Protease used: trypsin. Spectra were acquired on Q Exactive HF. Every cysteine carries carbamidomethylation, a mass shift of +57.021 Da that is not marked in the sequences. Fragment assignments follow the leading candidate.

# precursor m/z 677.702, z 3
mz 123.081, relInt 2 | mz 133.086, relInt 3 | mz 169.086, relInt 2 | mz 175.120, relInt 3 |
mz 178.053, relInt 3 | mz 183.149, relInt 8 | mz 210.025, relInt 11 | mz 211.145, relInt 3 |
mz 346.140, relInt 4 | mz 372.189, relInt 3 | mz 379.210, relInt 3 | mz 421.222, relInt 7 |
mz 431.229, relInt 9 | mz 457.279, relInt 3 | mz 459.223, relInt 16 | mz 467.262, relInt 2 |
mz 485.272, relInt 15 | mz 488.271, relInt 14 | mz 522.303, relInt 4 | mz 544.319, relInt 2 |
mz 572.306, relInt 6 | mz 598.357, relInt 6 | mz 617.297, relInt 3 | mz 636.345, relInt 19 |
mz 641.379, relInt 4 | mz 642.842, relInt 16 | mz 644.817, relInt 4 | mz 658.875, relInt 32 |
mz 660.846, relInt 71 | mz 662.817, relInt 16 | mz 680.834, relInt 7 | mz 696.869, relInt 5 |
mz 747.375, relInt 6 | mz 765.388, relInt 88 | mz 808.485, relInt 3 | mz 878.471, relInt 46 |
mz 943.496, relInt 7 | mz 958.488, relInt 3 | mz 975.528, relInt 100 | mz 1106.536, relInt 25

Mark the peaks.
175.120: y1
183.149: IP-28 internal
211.145: IP internal
346.140: b3
372.189: KADG internal
431.229: y7-17(2+)
459.223: b4
488.271: y8(2+)
522.303: y4
572.306: b5
617.297: PIENY internal
636.345: y5
747.375: y6-18
765.388: y6
878.471: y7
943.496: b9
958.488: y8-17
975.528: y8

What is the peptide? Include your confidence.
(pyro)-QYALIKADGIPIENYIAR (very strong, 99%)

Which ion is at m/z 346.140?
Identity of m/z 346.140: b3 - the first 3 residues (QYA), charge 1+.